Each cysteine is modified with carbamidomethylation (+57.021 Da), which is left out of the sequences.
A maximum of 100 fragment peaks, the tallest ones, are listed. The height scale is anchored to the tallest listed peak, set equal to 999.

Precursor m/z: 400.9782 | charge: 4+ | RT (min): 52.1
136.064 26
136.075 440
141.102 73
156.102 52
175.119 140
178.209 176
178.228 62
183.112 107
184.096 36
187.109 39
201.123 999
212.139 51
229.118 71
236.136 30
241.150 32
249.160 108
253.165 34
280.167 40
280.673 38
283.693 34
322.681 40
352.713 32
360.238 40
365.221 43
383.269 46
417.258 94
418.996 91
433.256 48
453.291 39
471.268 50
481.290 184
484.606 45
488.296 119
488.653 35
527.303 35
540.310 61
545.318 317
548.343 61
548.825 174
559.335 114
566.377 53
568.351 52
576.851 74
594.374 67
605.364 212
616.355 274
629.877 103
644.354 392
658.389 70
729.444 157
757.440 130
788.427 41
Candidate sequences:
#1 DLYIRPNIAQK[GG]R (confidence 99%)
Precursor mass error: -0.5 ppm
Share of listed intensity explained: 55%
Backbone bonds with an ion: 8 of 11
Protein: FACT complex subunit SPT16 (SUPT16H, Q9Y5B9)
Residues: 664-675
Residues the ladder does not order: D1-L2, R5-N7
Fragment ions: [(136.075, "Y immonium"), (175.119, "y_1"), (201.123, "a_2"), (229.118, "b_2"), (365.221, "y_5^2"), (417.258, "y_2"), (433.256, "int(YIR)"), (481.290, "int(IRPN)"), (527.303, "y_3-H2O"), (540.310, "y_8-NH3^2"), (545.318, "y_3"), (548.825, "y_8^2"), (605.364, "y_9^2"), (616.355, "y_4"), (729.444, "y_5")]

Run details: Sample: Homo sapiens. Conditions of this sample: strain: HEK293T; material: cells; genotype: mysterin RING finger mutant (H4014N) overexpression; extract: K-ε-GG ubiquitin remnant peptide enrichment. The peptides come from proteins digested with trypsin. Fragmentation was carried out by HCD, with Orbitrap Fusion Lumos as the instrument.